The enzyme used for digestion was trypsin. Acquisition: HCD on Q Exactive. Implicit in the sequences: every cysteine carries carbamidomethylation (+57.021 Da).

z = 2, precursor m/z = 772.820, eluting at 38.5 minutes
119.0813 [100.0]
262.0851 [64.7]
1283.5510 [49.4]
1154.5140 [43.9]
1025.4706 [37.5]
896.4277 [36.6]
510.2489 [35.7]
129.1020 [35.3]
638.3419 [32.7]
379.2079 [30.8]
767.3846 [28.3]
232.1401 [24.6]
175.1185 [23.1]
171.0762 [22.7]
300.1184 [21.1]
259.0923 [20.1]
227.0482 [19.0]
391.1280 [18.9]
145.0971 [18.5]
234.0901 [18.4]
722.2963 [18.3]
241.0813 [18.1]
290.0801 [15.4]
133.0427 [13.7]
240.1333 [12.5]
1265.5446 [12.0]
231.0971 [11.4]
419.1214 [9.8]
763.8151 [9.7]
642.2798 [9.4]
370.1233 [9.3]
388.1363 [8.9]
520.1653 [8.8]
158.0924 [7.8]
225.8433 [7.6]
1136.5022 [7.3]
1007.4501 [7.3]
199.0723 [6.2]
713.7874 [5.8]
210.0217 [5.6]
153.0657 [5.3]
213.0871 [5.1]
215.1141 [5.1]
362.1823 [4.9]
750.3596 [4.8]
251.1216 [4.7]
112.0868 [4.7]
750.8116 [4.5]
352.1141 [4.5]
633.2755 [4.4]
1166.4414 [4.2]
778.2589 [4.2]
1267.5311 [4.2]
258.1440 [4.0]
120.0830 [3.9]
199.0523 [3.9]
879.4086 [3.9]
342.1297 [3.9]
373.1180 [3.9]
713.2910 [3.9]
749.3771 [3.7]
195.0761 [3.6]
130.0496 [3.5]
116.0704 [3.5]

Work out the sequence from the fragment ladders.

The precursor is at m/z 772.820, its charge is 2+, and its neutral mass is 1543.625 Da.

y-ion series, C-terminus onward, starting at 19.018 (water plus a proton):
y1 175.1185: +156.1007 = R
y2 232.1401: +57.0216 = G
y3 379.2079: +147.0678 = F
y4 510.2489: +131.0410 = M
y5 638.3419: +128.0930 = K
y6 767.3846: +129.0427 = E
y7 896.4277: +129.0431 = E
y8 1025.4706: +129.0429 = E
y9 1154.5140: +129.0434 = E
y10 1283.5510: +129.0370 = E
From: last y ion; to: whole peptide (MH+); difference: 261.08 = maybe C(+57.02) + T, or M(+15.99) + N; order not shown

b ladder, starting at 1.007 for a proton, read from the N-terminus:
b2 262.0851: +261.0778 = maybe C(+57.02) + T, or M(+15.99) + N; order not shown
b3 391.1280: +129.0429 = E
b4 520.1653: +129.0373 = E
b6 778.2589: +258.0936 = a mass that would fit E + E
b ion 1166.4414: +388.1825 = an unread stretch
Between the last b ion and the whole peptide (MH+ - H2O): 360.18 = an unread stretch

Partial sequence: [261.0778]EEEEEKMFGR.

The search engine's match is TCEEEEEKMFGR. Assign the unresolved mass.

- TC[Carbamidomethyl]: calculated 261.078, observed 261.0778
Its calculated mass is 1543.628 Da, and the precursor gives 1543.625.

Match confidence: confident, 99%
Ions assigned:
imm. R-NH3	112.0868
imm. F	120.0830
imm. C(cam)	133.0427
y1-NH3	158.0924
y1	175.1185
y2-NH3	215.1141
EE-CO internal	231.0971
y2	232.1401
a2	234.0901
EK-H2O internal	240.1333
EE-H2O internal	241.0813
EK internal	258.1440
EE internal	259.0923
b2	262.0851
CE internal	290.0801
y3-NH3	362.1823
EEE-H2O internal	370.1233
b3-H2O	373.1180
y3	379.2079
EEE internal	388.1363
b3	391.1280
CEE internal	419.1214
y4	510.2489
b4	520.1653
y10-H2O++	633.2755
y5	638.3419
y10++	642.2798
y11-H2O++	713.2910
y11-NH3++	713.7874
y11++	722.2963
y6-H2O	749.3771
y6-NH3	750.3596
precursor-H2O++	763.8151
y6	767.3846
b6	778.2589
y7-NH3	879.4086
y7	896.4277
y8-H2O	1007.4501
y8	1025.4706
y9-H2O	1136.5022
y9	1154.5140
b9	1166.4414
y10-H2O	1265.5446
y10	1283.5510